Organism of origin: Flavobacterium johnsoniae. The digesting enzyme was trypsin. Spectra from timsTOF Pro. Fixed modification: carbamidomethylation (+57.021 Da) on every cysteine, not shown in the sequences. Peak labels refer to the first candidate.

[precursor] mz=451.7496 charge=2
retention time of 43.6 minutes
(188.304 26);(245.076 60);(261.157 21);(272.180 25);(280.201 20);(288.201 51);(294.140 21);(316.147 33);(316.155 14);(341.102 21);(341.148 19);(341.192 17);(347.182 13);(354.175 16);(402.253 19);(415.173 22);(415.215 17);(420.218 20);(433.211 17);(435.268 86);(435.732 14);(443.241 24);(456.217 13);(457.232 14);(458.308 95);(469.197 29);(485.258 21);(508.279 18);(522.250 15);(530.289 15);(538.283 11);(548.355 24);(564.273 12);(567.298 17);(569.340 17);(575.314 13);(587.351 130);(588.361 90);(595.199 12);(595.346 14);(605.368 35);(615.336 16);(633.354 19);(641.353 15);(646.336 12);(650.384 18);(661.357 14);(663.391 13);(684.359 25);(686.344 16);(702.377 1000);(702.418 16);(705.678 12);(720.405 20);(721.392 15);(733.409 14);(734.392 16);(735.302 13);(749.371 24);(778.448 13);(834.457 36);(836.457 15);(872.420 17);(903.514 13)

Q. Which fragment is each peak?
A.
  245.076 internal DE
  288.201 y2
  316.147 b3
  443.241 prec-17(2+)
  458.308 y4
  569.340 y5-18
  587.351 y5
  702.377 y6

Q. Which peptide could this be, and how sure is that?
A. SIDELGLR
Confidence: 95%

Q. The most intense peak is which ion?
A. At m/z 702.377: y6, corresponding to the last 6 residues (DELGLR), charge 1+.